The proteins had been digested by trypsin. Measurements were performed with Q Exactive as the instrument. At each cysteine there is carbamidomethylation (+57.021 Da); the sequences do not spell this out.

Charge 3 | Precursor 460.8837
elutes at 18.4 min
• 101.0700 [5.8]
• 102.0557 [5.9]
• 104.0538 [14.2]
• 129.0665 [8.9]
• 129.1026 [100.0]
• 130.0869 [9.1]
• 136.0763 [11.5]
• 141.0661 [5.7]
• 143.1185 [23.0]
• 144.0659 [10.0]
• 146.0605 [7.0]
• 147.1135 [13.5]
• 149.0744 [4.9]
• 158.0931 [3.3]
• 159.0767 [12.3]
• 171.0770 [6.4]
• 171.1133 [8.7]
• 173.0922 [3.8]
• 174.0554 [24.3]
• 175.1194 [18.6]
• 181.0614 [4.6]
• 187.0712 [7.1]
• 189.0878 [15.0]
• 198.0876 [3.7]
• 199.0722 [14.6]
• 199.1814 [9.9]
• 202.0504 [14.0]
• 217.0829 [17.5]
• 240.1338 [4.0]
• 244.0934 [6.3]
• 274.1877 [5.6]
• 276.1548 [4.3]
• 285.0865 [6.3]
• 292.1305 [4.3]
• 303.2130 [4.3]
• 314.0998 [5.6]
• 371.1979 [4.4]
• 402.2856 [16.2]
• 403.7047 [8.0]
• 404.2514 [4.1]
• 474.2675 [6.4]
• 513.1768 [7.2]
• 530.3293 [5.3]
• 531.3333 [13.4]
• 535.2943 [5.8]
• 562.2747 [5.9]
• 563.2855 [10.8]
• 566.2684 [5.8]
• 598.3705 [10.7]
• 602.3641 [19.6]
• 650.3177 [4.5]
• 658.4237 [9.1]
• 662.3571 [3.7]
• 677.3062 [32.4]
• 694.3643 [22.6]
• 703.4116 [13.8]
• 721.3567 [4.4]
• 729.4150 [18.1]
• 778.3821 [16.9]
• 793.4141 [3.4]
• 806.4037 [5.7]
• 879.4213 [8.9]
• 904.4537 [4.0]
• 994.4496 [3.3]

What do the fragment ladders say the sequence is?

In neutral form, the 3+ precursor at m/z 460.8837 has a mass of 1379.629 Da.

y ladder, read from the C-terminal end, beginning with water plus a proton (19.018):
y1 147.1135: +128.0957 = K
y2 276.1548: +129.0413 = E
y3 404.2514: +128.0966 = K
y4 535.2943: +131.0429 = M
y5 650.3177: +115.0234 = D
y6 721.3567: +71.0390 = A
y7 778.3821: +57.0254 = G
y8 879.4213: +101.0392 = T
y9 994.4496: +115.0283 = D
End of the y ladder to MH+: 386.19 = an open gap

Reading, N- to C-terminus: {386.19}DTGADMKEK (unresolved stretches are given as masses).

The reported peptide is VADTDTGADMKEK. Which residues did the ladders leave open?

VADT weighs 386.180, for the gap of 386.19.
Its calculated mass is 1379.624 Da, and the precursor gives 1379.629.

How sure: 99%
Fragment ions: 147.1135 y1, 276.1548 y2, 404.2514 y3, 535.2943 y4, 650.3177 y5, 721.3567 y6, 778.3821 y7, 879.4213 y8, 994.4496 y9, 171.1133 b2, 129.1026 y1-H2O, 130.0869 y1-NH3, 143.1185 a2, 102.0557 E immonium, 104.0538 M immonium